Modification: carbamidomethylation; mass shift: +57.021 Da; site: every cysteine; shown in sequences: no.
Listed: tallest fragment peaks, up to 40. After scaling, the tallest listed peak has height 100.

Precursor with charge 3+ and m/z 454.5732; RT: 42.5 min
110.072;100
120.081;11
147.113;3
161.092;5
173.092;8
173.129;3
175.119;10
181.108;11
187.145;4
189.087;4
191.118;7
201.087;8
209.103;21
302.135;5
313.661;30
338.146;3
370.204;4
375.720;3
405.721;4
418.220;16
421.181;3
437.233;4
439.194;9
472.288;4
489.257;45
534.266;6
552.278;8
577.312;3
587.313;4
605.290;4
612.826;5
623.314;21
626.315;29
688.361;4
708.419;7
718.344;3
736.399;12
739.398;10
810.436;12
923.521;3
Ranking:
#1 HAETIALHAGWR (60%)
#2 HAETLALHAGWR (35%)
Precursor neutral mass: 1360.698 Da
Explained peaks, assuming the first: immonium H (110.072), internal-AE-CO (173.092), y1 (175.119), a2 (181.108), internal-AE (201.087), b2 (209.103), internal-AET (302.135), y5++ (313.661), b3 (338.146), y6++ (370.204), y7++ (405.721), y3 (418.220), b4-H2O (421.181), b8++ (437.233), b4 (439.194), y4 (489.257), b5-H2O (534.266), b5 (552.278), y10++ (577.312), y11++ (612.826), b6 (623.314), y5 (626.315), b7 (736.399), y6 (739.398), y7 (810.436), y8 (923.521)

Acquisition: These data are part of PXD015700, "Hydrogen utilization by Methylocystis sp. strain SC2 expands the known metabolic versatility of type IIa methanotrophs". Sampled organism(s): Methylocystis hydrogenophila. The sample: strain: SC2; material: cells. The digesting enzyme was trypsin. MS instrument: Q Exactive.